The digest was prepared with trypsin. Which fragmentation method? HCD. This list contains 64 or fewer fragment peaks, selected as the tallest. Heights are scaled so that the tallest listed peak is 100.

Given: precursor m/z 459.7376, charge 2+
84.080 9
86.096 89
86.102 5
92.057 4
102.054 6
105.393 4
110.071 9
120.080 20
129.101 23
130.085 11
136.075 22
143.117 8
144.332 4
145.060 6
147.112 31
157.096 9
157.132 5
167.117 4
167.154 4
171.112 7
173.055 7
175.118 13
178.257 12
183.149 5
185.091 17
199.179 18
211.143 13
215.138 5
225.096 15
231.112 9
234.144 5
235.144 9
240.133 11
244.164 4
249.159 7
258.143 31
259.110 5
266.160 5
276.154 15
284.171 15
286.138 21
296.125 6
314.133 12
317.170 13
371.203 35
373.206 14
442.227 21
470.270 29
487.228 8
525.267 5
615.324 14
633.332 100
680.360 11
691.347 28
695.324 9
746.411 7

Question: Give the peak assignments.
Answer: 84.080 [imm K-NH3] | 86.096 [imm L/I] | 110.071 [imm H] | 129.101 [y1-H2O] | 130.085 [y1-NH3] | 136.075 [imm Y] | 143.117 [internal-GI-CO] | 145.060 [a2] | 147.112 [y1] | 171.112 [internal-GI] | 173.055 [b2] | 225.096 [internal-SH] | 258.143 [a3] | 266.160 [y2-H2O] | 284.171 [y2] | 286.138 [b3] | 317.170 [y5++] | 371.203 [y3] | 470.270 [y4] | 487.228 [internal-YVSH] | 615.324 [y5-H2O] | 633.332 [y5] | 746.411 [y6]

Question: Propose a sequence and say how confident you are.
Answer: DGIYVSHK
Posterior probability: 99%
Other candidates: none close

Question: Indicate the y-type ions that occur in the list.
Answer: y1, y2, y3, y4, y5 and y6.